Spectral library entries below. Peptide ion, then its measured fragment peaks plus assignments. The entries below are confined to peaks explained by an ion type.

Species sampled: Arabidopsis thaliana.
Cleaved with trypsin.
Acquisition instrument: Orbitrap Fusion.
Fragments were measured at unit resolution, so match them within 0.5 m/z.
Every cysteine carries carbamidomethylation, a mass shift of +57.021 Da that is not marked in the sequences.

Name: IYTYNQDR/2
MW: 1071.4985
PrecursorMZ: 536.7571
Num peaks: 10
136.15 536 imm(Y)
175.19 245 y1
249.16 684 a2
277.18 265 b2
532.31 339 y4
695.28 353 y5
796.39 999 y6
797.37 365 y6 13C
959.41 407 y7
960.39 200 y7 13C
Reliability: 0.99